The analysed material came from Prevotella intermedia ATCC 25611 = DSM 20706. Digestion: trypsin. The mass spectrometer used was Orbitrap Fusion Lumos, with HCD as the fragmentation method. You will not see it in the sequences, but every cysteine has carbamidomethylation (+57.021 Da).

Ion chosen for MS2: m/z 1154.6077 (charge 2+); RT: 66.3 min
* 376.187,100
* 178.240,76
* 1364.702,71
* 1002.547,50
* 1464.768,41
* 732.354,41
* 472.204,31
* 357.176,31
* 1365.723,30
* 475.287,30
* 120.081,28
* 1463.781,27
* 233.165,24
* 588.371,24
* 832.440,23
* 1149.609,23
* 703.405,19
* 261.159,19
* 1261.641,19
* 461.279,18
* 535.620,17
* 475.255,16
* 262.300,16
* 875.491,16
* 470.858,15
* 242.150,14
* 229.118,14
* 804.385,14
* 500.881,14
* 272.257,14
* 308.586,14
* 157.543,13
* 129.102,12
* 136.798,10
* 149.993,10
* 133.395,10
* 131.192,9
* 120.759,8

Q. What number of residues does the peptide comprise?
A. Peptide length = 20 residues.

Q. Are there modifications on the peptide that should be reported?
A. Nope.

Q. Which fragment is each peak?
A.
475.287 y4
588.371 y5 +L
703.405 y6 +D
832.440 y7 +E
1002.547 y9 +GI
1149.609 y10 +F
1364.702 y12 +SQ
1463.781 y13 +V
261.159 b2 +FI
376.187 b3 +D
732.354 b6 +LQD
129.102 y1-H2O
233.165 a2
229.118 internal-ID
242.150 internal-LQ
357.176 internal-DLQ
472.204 internal-DLQD
120.081 imm. F

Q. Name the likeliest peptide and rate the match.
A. FIDLQDIVSQFGIEDLSLQK
Match confidence: high
Alternative assignments: none close

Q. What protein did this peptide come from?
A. 3'-5' exonuclease (CLI71_02865, A0A2A6EHN0), residues 125 to 144 (not unique: other genes encoding it, 13).